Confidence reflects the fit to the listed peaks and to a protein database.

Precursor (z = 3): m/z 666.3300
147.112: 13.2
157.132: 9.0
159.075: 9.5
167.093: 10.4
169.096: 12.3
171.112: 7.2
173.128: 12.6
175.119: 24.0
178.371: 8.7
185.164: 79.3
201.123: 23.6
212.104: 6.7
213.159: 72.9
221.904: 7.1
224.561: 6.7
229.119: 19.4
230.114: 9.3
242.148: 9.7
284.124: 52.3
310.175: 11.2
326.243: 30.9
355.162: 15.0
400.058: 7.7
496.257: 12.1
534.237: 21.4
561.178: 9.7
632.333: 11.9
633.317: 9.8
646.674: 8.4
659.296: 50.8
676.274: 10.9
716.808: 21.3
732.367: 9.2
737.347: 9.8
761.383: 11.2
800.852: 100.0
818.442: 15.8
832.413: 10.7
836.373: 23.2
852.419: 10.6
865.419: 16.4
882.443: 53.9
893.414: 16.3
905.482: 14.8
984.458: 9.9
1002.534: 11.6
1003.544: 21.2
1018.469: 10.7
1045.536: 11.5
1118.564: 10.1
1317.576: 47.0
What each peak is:
147.11,y1
169.10,internal AP
185.16,a2
213.16,b2
284.12,internal PAD
310.18,y2
326.24,b3
355.16,internal APAD
496.26,y3
633.32,y4
659.30,y10 2+
716.81,y11 2+
800.85,y13 2+
832.41,y6
836.37,y14 2+
1018.47,y7
1317.58,y10
Leading candidate: VILAPADPSDE[+57.0215]AQHWYK
P(correct): 0.85
Elemental formula: C91H133N23O28 | Calculated mass: 1995.9690 Da | Neutral mass: 1995.968 Da

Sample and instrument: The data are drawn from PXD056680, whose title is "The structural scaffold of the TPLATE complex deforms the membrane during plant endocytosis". The sample was taken from Arabidopsis thaliana. Digested with trypsin.